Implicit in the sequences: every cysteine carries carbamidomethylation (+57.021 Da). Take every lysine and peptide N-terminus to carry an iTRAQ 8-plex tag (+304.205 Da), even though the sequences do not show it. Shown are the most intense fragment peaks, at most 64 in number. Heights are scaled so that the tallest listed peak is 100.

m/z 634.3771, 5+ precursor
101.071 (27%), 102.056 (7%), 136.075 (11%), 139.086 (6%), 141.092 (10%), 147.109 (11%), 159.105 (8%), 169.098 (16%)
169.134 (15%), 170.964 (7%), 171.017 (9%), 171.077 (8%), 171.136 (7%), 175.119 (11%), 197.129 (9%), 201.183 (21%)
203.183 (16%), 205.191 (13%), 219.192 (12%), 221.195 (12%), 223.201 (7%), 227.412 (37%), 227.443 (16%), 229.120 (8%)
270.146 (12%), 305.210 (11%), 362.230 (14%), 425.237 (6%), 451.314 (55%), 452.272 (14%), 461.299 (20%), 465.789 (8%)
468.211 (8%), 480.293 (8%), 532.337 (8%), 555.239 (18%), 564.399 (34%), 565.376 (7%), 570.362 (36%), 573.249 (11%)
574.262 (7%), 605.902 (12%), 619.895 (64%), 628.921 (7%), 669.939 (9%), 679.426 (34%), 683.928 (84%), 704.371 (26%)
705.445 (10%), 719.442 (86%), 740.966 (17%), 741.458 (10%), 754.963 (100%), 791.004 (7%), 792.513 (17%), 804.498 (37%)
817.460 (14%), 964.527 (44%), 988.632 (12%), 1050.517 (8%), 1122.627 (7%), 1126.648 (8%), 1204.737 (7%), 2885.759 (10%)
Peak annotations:
101.07 → imm. Q
102.06 → imm. E
169.10 → internal PA
169.13 → internal VP-CO
197.13 → internal VP
270.15 → internal PAT
305.21 → intact tag
362.23 → b1+
425.24 → internal PVLD
451.31 → y1+
461.30 → b2+
532.34 → b3+
564.40 → y2+
570.36 → b9++
573.25 → internal PATSES
619.90 → b10++
679.43 → y3+
683.93 → b11++
719.44 → b12++
754.96 → b13++
792.51 → y4+
804.50 → b14++
988.63 → y6+
Interpretation: GVAGALRPLVQAAVPATSESPVLDLK (0.99)
Molecular formula: C128[13C]14H243N37[15N]2O41; Monoisotopic mass: 3166.8539 Da; Error: -1.5 ppm; Explained intensity: 59%; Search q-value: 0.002

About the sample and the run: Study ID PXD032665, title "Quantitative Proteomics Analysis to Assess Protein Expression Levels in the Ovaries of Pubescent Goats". The sample under study is from Capra hircus. Recorded for this sample: strain: Anhui white goat; material: ovary; itraq mix: prepubertal and pubertal ovaries. Proteins were digested with trypsin. What were the spectra measured on? Q Exactive HF.